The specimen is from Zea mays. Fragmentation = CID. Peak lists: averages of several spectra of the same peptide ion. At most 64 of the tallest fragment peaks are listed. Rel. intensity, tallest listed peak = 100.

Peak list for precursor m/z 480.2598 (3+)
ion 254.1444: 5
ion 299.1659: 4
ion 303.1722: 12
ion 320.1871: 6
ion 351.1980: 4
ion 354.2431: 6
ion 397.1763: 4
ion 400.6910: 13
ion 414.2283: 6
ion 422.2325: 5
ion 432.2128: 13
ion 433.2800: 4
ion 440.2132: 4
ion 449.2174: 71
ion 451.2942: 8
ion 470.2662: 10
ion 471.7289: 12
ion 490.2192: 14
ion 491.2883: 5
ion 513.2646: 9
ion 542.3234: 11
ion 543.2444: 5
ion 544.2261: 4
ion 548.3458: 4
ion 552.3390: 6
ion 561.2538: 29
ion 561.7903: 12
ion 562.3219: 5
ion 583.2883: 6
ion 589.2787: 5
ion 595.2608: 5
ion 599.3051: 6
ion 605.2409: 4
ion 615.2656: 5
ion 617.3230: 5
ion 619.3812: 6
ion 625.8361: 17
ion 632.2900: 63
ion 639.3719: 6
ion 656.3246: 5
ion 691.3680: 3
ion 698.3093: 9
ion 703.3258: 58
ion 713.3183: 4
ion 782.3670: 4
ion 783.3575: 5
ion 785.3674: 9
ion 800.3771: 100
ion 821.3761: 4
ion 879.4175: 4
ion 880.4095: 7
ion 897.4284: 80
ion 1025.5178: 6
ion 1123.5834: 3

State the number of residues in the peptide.
It has 13 residues.

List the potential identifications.
STKPKPPAAEEQR, 99%

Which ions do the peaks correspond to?
299.17 b3-H2O, 303.17 y2, 320.19 b6 2+, 354.24 int(KPK), 400.69 y7 2+, 414.23 b4, 432.21 y3, 440.21 y8-H2O 2+, 449.22 y8 2+, 451.29 int(KPKP), 491.29 int(PKPPA), 513.26 y9 2+, 542.32 b5, 543.24 y4-H2O, 544.23 y4-NH3, 561.25 y4, 561.79 y10 2+, 562.32 int(PKPPAA), 595.26 int(PPAAEE), 615.27 y5-NH3, 617.32 y11-NH3 2+, 625.84 y11 2+, 632.29 y5, 639.37 b6, 703.33 y6, 782.37 y7-H2O, 783.36 y7-NH3, 800.38 y7, 879.42 y8-H2O, 880.41 y8-NH3, 897.43 y8, 1025.52 y9

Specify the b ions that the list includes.
b4, b5 and b6.

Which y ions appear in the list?
y2, y3, y4, y5, y6, y7, y8, y9, y10 and y11.

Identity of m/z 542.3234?
What appears at m/z 542.3234 is b5, namely the first 5 residues (STKPK), charge 1+.